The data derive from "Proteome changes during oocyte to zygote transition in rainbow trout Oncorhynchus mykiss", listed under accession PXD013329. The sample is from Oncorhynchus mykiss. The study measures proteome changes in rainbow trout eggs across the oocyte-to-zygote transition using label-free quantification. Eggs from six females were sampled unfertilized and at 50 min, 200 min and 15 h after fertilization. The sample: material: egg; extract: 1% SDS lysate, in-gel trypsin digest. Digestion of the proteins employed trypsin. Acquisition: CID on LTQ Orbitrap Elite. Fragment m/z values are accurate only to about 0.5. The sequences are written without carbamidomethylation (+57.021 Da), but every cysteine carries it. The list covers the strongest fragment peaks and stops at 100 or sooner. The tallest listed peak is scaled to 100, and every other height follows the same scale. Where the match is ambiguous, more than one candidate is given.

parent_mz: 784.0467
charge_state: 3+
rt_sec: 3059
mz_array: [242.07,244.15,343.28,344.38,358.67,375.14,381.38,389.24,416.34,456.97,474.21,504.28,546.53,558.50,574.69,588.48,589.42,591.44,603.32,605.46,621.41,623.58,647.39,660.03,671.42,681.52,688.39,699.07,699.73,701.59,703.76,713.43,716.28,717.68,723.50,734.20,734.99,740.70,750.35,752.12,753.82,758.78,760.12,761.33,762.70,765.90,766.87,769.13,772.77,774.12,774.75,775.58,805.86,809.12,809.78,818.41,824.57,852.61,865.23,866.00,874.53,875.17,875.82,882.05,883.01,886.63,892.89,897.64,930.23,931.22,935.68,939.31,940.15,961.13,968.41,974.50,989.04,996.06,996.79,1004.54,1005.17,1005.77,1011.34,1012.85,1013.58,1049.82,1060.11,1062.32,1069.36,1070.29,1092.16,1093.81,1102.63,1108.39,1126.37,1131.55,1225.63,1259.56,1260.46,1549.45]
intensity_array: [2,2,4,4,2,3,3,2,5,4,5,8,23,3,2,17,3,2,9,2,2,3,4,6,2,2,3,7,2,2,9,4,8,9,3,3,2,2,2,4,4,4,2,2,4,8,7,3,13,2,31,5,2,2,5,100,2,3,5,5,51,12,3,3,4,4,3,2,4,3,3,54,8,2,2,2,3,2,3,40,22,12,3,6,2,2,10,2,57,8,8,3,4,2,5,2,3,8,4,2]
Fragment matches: 588.48 (y(6)) | 703.76 (y(7) +D) | 546.53 (y(10)²⁺ +PYK) | 660.03 (y(12)²⁺ +NL) | 717.68 (y(13)²⁺ +D) | 774.75 (y(14)²⁺ +N) | 874.53 (y(16)²⁺ +IS) | 939.31 (y(17)²⁺ +E) | 1004.54 (y(18)²⁺ +M) | 1069.36 (y(19)²⁺ +E) | 343.28 (b(3) +VNE) | 474.21 (b(4) +M) | 603.32 (b(5) +E) | 716.28 (b(6) +I) | 1259.56 (b(11)) | 824.57 (b(14)²⁺ +PYK) | 882.05 (b(15)²⁺ +D) | 1102.63 (b(20)²⁺) | 1060.11 (y(19)-H2O²⁺) | 589.42 (y(6)+i) | 1260.46 (b(11)+i)
ID: VNEMEISNDNLPYKDPSGSIK
How sure: 0.99
Also possible: none close
Modifications: none
Chemical formula: C100H160N26O37S
Monoisotopic mass: 2349.1158 Da
Intensity explained: 46%
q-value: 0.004